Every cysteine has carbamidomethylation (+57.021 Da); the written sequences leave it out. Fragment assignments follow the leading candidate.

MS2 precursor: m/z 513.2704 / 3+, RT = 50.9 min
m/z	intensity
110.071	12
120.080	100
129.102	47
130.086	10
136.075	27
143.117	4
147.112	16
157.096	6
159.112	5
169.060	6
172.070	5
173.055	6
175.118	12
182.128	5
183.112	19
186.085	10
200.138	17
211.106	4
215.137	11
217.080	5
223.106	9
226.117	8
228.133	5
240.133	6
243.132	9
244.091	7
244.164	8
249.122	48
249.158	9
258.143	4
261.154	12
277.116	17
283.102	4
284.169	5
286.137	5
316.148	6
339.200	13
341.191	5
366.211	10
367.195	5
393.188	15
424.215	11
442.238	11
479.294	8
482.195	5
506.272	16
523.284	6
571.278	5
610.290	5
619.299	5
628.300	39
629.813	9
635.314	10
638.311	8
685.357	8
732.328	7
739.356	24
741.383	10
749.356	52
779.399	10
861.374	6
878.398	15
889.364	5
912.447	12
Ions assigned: 147.112 -> y1; 284.169 -> y2; 341.191 -> y3; 442.238 -> y4; 571.278 -> y5; 628.300 -> y6; 741.383 -> y7; 912.447 -> y9; 228.133 -> b2; 129.102 -> y1-H2O; 130.086 -> y1-NH3; 610.290 -> y6-H2O; 211.106 -> b2-NH3; 366.211 -> b4-H2O; 367.195 -> b4-NH3; 479.294 -> b5-H2O; 779.399 -> b8-H2O; 200.138 -> a2; 110.071 -> Imm-H
Candidates, best first:
#1 QVGVLEGNLGETGHK (0.99)
PTMs: none; Theoretical neutral mass: 1536.7896 Da; Error: -0.2 ppm; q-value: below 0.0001; From protein: Keratin, type 1, gene c5 (krt1-c5, A0A671YCE0); Taxon: Sparus aurata; Measured neutral mass: 1536.789 Da
Another precursor seems to contribute: DGLTDVYNK, 2+, precursor 512.75. Ions: 173.055 -> b2; 261.154 -> y2; 286.137 -> b3; 424.215 -> y3; 523.284 -> y4; 638.311 -> y5; 739.356 -> y6

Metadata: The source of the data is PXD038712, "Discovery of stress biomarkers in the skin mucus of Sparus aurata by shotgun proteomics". Taxon: Sparus aurata. The sample: material: skin mucus; treatment: repeated net-handling. The sample was digested using trypsin. The peptides were measured on Q Exactive.